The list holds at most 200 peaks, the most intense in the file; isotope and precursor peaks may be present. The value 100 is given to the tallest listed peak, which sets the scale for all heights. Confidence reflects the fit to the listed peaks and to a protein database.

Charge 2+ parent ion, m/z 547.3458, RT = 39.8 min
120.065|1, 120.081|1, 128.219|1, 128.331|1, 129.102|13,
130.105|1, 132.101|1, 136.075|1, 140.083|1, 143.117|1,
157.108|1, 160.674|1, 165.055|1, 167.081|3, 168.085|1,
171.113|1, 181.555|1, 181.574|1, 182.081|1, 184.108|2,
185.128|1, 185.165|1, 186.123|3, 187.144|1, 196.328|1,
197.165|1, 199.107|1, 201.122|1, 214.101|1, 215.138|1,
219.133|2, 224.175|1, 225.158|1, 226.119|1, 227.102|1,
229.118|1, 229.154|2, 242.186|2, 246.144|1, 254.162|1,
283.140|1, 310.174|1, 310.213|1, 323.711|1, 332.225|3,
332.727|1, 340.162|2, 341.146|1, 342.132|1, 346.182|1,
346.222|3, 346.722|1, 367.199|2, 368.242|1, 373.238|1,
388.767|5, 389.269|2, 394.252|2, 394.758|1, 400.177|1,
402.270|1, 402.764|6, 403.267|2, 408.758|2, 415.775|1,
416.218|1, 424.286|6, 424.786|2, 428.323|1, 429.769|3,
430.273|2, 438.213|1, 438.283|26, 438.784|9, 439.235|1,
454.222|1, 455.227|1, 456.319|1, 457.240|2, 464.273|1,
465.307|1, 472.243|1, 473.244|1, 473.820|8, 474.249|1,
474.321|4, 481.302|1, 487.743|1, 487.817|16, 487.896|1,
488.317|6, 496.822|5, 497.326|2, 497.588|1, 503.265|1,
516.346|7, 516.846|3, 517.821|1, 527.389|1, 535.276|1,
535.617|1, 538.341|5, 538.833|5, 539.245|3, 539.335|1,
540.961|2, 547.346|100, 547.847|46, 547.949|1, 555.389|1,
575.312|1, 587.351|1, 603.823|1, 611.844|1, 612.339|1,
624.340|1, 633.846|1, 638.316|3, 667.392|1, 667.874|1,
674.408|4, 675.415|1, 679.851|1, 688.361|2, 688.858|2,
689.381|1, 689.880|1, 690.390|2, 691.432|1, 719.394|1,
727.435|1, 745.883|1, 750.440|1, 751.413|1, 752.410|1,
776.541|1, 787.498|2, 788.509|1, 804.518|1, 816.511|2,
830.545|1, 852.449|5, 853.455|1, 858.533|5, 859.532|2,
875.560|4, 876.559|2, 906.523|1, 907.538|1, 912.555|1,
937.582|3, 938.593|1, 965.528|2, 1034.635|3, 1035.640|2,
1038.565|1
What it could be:
* RPRAPIIAVT (confidence 99%)
Modified residues: none
Monoisotopic mass: 1092.6768 Da
Intensity explained: 62%
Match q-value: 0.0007
From protein: Pyruvate kinase PKM (PKM, P14618)
Residues: 445-454
Precursor neutral mass: 1092.677 Da
Specificity: one end was not made by the enzyme
Order not shown by the fragments: R3-A4
What each peak is: 120.065 -> y1; 143.117 -> AV-CO internal; 171.113 -> AV internal; 185.128 -> IA internal; 201.122 -> y2-H2O; 219.133 -> y2; 254.162 -> b2; 346.222 -> b6++; 346.722 -> b6++ M+1; 394.252 -> b7-NH3++; 402.764 -> b7++; 403.267 -> b7++ M+1; 429.769 -> b8-NH3++; 430.273 -> b8-NH3++ M+1; 438.283 -> b8++; 438.784 -> b8++ M+1; 464.273 -> b4-NH3; 481.302 -> b4; 487.817 -> b9++; 488.317 -> b9++ M+1; 516.346 -> y5; 538.341 -> p-H2O++; 538.833 -> p-NH3++; 539.335 -> p-NH3++ M+1; 547.346 -> p++; 547.847 -> p++ M+1; 674.408 -> b6-NH3; 675.415 -> b6-NH3 M+1; 691.432 -> b6; 787.498 -> b7-NH3; 804.518 -> b7; 858.533 -> b8-NH3; 859.532 -> b8-NH3 M+1; 875.560 -> b8; 876.559 -> b8 M+1; 937.582 -> y9; 938.593 -> y9 M+1

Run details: The origin of the sample is Homo sapiens. Protease used: chymotrypsin. MS/MS on Orbitrap Eclipse, fragmentation by HCD.